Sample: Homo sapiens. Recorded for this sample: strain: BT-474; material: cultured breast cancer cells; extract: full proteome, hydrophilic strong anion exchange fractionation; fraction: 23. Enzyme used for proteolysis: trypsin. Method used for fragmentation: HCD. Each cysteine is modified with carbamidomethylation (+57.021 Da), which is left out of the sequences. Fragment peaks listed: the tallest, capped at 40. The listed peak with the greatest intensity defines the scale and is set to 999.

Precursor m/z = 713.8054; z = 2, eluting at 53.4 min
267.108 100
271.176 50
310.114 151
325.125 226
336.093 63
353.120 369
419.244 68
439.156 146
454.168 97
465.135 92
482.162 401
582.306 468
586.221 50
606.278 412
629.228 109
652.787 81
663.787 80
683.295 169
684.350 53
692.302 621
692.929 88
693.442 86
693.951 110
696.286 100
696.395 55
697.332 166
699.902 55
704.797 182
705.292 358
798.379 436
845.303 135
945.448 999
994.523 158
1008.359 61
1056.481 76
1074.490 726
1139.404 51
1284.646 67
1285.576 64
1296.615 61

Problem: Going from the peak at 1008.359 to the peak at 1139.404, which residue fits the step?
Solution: Gap: 131.045 | Match: methionine (M) | Residue mass: 131.040

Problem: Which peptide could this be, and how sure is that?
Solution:
- (+43.01)-GDHEFTDYMIR: 99%

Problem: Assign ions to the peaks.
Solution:
m/z 267.108: internal HE
m/z 271.176: y(2)-NH3
m/z 325.125: a(3)
m/z 353.120: b(3)
m/z 419.244: y(3)
m/z 454.168: a(4)
m/z 482.162: b(4)
m/z 582.306: y(4)
m/z 606.278: y(9)(2+)
m/z 629.228: b(5)
m/z 663.787: y(10)(2+)
m/z 697.332: y(5)
m/z 704.797: parent-H2O(2+)
m/z 705.292: parent-NH3(2+)
m/z 798.379: y(6)
m/z 845.303: b(7)
m/z 945.448: y(7)
m/z 1008.359: b(8)
m/z 1056.481: y(8)-H2O
m/z 1074.490: y(8)
m/z 1139.404: b(9)

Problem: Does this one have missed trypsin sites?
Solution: None were missed.

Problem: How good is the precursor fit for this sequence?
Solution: Theoretical m/z = 713.8064, thus error = -1.4 ppm.

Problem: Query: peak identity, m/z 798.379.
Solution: The m/z 798.379 peak is y(6), meaning the last 6 residues (TDYMIR), charge 1+.